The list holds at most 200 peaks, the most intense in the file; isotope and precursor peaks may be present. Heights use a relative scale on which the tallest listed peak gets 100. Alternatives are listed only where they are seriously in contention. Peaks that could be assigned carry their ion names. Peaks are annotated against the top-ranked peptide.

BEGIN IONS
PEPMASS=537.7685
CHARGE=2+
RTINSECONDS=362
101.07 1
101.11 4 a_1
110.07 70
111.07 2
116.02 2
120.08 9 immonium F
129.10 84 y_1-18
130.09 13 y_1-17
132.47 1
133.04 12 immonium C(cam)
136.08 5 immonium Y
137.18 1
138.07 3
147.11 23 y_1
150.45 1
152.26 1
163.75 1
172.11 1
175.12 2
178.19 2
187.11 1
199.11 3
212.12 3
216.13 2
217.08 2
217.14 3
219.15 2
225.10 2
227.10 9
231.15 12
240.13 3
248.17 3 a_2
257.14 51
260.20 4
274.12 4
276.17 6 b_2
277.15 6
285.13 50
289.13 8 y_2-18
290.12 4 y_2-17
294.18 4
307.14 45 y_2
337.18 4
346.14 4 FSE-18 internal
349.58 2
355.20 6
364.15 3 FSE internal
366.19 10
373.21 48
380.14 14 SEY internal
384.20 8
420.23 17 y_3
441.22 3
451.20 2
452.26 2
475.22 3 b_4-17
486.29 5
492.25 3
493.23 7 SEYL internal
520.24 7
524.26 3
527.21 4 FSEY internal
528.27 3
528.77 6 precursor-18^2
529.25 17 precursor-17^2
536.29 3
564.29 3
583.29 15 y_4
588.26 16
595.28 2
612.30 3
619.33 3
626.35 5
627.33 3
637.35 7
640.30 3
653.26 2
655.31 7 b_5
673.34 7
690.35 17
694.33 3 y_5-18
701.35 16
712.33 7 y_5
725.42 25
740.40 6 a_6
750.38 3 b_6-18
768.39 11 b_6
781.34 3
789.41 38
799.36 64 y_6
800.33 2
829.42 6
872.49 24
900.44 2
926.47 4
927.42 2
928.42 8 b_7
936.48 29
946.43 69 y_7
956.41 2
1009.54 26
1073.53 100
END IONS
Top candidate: KFSEYLC(+57.02)K
How sure: 99%
Theoretical neutral mass: 1073.5216 Da | Mass error: +0.8 ppm | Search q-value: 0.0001 | Residues the ladder does not order: none

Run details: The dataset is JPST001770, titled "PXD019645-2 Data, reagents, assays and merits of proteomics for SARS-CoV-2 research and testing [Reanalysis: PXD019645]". The sample was digested using trypsin. Acquired on Orbitrap Fusion Lumos.